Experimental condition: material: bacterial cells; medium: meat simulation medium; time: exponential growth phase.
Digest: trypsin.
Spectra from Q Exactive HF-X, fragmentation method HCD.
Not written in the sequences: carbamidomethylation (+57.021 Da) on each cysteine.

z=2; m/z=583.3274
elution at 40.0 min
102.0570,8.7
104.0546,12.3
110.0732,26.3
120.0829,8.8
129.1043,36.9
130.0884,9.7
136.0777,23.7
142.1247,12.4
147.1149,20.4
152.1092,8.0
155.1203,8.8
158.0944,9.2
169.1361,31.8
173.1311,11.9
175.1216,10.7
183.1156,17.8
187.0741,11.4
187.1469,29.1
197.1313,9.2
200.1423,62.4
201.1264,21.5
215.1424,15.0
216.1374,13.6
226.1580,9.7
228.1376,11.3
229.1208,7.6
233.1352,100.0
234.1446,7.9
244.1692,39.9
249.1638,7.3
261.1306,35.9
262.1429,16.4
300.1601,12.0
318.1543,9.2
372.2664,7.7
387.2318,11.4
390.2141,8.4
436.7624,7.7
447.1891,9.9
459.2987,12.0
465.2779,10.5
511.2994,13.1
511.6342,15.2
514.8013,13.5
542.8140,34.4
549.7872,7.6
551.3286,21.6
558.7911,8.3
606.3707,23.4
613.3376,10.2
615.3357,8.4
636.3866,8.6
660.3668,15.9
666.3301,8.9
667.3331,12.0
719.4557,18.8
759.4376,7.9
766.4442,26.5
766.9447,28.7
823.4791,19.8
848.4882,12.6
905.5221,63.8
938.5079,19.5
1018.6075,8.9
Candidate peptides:
1. M[Oxidation]LGELFSKPK 0.99
Chemical formula: C53H88N12O15S
Theoretical neutral mass: 1164.6213 Da
Mass error: +16.3 ppm
Bond coverage: 9 of 9
From protein: Acetyl-coenzyme A carboxylase carboxyl transferase subunit beta (accD, A0A2X0QC85)
Position in protein: 1-10
Taxon: Brochothrix thermosphacta
Assignments: a(2) at 233.1352 | y(8) at 905.5221 | y(2) at 244.1692 | y(1)-H2O at 129.1043 | b(2) at 261.1306 | y(5) at 606.3707 | precursor-CH4SO++ at 551.3286 | y(1) at 147.1149 | y(6) at 719.4557 | imm M at 104.0546 | internal-LGE at 300.1601 | y(4) at 459.2987 | y(1)-NH3 at 130.0884 | y(2)-H2O at 226.1580 | b(3) at 318.1543 | b(2)-CH4SO at 197.1313 | y(9) at 1018.6075 | imm F at 120.0829 | imm E at 102.0570 | y(3) at 372.2664